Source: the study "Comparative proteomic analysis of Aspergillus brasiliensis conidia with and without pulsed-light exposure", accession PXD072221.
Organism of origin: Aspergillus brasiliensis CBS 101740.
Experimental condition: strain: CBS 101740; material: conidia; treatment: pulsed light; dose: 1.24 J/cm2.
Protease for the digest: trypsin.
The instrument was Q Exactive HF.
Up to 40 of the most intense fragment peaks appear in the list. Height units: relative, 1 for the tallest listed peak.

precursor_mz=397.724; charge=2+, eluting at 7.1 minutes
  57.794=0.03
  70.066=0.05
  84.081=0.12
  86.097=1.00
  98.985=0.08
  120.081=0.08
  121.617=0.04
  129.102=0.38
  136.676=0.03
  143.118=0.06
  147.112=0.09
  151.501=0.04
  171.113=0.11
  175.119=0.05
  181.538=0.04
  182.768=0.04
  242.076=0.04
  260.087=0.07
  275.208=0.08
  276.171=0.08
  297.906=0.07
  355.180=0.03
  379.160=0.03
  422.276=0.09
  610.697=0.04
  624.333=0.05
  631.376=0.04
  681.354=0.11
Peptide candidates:
1. LGSDFKK: 0.98
Formula: C36H59N9O11 | Cleavages seen: 5 of 6 | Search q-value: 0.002 | From protein: UTP--glucose-1-phosphate uridylyltransferase (ASPBRDRAFT_59659, A0A1L9U4G0) | Residues: 445-451 | Neutral mass: 793.433 Da
Marked peaks:
147.112	y1
275.208	y2
422.276	y3
624.333	y5
681.354	y6
171.113	b2
129.102	y1-H2O
143.118	a2
242.076	int(GSD-H2O)
260.087	int(GSD)
276.171	int(FK)
84.081	immonium K-NH3
86.097	immonium L/I
120.081	immonium F